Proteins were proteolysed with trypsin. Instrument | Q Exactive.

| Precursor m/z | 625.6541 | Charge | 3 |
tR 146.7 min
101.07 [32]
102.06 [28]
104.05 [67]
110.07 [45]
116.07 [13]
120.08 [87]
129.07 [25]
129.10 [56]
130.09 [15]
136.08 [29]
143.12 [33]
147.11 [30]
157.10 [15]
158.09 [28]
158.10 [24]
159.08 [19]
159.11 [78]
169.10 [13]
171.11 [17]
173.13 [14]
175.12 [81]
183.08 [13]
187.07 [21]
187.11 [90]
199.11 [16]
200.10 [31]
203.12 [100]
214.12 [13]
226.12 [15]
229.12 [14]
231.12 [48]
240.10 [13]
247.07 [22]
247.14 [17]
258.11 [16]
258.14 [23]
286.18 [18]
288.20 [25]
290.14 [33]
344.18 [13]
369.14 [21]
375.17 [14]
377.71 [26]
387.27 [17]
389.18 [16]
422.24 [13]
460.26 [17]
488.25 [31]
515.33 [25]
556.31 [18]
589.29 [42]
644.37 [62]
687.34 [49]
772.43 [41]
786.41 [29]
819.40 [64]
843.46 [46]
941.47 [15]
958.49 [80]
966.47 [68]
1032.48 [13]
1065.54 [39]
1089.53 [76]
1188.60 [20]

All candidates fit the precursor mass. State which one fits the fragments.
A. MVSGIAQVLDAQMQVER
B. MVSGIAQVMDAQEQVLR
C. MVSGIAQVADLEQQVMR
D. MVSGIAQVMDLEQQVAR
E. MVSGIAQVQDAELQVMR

The answer is B.

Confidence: 99%
Fragment annotation: y1 175.12 | y2 288.20 | y3 387.27 | y4 515.33 | y5 644.37 | y6 772.43 | y7 843.46 | y7^2 422.24 | y8 958.49 | y9 1089.53 | y10 1188.60 | b2 231.12 | b4 375.17 | b5 488.25 | b7 687.34 | b8 786.41 | b10 1032.48 | y1-NH3 158.09 | y6-H2O^2 377.71 | y8-NH3 941.47 | a2 203.12 | a5 460.26 | GI-CO internal 143.12 | DA-CO internal 159.08 | VS-CO internal 159.11 | VS-H2O internal 169.10 | GI internal 171.11 | DA internal 187.07 | VS internal 187.11 | AQ internal 200.10 | QE-H2O internal 240.10 | MD internal 247.07 | QE internal 258.11 | SGI internal 258.14 | imm(Q) 101.07 | imm(E) 102.06 | imm(M) 104.05